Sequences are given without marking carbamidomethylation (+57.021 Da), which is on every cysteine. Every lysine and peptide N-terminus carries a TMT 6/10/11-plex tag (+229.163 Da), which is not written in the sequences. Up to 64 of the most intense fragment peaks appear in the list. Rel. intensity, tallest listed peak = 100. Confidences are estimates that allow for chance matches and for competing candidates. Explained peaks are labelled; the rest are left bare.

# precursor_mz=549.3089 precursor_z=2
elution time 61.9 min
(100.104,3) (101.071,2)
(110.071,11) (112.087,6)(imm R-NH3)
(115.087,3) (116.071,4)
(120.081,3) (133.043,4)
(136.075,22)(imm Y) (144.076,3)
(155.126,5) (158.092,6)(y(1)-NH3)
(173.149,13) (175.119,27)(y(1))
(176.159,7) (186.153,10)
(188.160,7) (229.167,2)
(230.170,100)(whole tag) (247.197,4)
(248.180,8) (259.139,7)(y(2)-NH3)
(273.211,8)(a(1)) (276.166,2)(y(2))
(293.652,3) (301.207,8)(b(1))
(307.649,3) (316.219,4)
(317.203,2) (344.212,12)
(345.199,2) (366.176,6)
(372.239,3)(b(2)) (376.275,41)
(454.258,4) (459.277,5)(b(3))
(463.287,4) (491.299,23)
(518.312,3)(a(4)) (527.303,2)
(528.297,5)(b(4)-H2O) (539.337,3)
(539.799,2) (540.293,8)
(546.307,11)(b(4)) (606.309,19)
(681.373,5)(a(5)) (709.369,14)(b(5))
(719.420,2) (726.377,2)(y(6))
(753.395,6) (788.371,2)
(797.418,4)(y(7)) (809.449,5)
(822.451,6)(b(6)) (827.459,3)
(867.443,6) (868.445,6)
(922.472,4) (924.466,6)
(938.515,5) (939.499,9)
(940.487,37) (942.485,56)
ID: AASSYLTR
Certainty: confident
Next best: none
Modified residues: only the fixed ones
Error: -4.3 ppm
Explained intensity: 39%
Bonds covered: 7 of 7
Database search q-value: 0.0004
Neutral mass: 1096.603 Da
Order taken from the database: none

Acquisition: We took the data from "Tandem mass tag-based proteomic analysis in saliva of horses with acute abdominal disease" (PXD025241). Sample organism: Equus caballus. Conditions of this sample: material: saliva; mixed conditions: acute abdominal disease and healthy horses with pooled internal standard. The digestion used trypsin. These spectra were measured on Q Exactive Plus.